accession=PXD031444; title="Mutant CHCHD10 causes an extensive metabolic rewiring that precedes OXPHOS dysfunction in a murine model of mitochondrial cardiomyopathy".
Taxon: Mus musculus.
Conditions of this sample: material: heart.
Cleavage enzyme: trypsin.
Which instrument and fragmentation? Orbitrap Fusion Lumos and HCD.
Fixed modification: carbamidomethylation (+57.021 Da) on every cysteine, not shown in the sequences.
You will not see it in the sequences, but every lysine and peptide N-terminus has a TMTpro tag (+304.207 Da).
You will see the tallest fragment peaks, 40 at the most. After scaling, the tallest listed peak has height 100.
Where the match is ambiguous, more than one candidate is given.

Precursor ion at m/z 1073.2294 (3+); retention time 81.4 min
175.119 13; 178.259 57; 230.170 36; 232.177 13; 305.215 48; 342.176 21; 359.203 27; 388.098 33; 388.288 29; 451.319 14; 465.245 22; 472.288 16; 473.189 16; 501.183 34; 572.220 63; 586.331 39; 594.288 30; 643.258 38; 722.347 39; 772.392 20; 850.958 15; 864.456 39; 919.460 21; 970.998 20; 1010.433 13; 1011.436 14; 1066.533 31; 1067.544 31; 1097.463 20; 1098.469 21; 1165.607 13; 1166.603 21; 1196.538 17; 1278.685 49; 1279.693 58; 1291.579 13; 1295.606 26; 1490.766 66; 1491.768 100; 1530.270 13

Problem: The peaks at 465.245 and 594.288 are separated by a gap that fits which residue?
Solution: A residue mass of 129.043, that of glutamate (E), matches the observed gap of 129.043.

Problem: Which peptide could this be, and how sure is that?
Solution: CEQCQSVVKPDIVFFGENLPSR (prob. 0.99)

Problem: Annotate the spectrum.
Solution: {"175.119": "y1", "305.215": "intact tag", "342.176": "y3-NH3", "359.203": "y3", "465.245": "b1", "472.288": "y4", "586.331": "y5", "594.288": "b2", "722.347": "b3", "772.392": "y7", "864.456": "b9^2+", "919.460": "y8", "1010.433": "b5", "1011.436": "b5 iso1", "1066.533": "y9", "1067.544": "precursor-NH3^3+", "1097.463": "b6", "1098.469": "b6 iso1", "1165.607": "y10", "1196.538": "b7", "1278.685": "y11", "1279.693": "y11 iso1", "1295.606": "b8", "1490.766": "y13", "1491.768": "y13 iso1"}